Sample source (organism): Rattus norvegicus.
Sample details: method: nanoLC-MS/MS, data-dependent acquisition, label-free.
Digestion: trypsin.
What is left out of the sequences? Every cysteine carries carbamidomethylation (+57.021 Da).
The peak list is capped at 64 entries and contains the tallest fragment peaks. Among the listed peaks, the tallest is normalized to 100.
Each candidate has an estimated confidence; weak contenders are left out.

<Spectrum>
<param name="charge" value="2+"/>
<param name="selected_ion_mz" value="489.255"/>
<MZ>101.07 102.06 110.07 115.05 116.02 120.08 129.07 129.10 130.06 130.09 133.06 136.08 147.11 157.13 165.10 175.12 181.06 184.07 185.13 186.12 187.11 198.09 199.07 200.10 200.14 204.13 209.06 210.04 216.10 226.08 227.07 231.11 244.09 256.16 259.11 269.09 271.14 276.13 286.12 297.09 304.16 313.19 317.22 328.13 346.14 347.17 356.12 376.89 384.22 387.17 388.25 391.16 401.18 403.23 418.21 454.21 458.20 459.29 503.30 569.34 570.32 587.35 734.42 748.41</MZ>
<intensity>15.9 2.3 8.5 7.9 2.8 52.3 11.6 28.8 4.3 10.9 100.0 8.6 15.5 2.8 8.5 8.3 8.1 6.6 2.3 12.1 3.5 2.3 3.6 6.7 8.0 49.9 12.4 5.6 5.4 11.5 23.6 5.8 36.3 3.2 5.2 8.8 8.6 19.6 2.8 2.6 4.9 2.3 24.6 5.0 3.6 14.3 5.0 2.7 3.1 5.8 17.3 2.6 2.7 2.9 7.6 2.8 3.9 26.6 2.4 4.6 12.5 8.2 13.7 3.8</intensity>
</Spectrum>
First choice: DQFQAALGK [confident]
Modified residues: none | Monoisotopic mass: 976.4978 Da | Explained intensity: 61% | Backbone bonds with an ion: 7 of 8 | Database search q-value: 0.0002 | Neutral mass: 976.495 Da | Order taken from the database: D1-Q2
Fragment annotation: 101.07 -> imm Q | 120.08 -> imm F | 129.10 -> y(1)-H2O | 130.09 -> y(1)-NH3 | 147.11 -> y(1) | 157.13 -> internal-AL-CO | 185.13 -> internal-AL | 186.12 -> y(2)-H2O | 187.11 -> y(2)-NH3 | 200.10 -> internal-QA | 204.13 -> y(2) | 216.10 -> a(2) | 226.08 -> b(2)-H2O | 227.07 -> b(2)-NH3 | 244.09 -> b(2) | 256.16 -> internal-AAL | 271.14 -> internal-QAA | 276.13 -> internal-QF | 313.19 -> internal-AALG | 317.22 -> y(3) | 347.17 -> internal-FQA | 384.22 -> internal-QAAL | 388.25 -> y(4) | 391.16 -> b(3) | 418.21 -> internal-FQAA | 459.29 -> y(5) | 570.32 -> y(6)-NH3 | 587.35 -> y(6) | 734.42 -> y(7)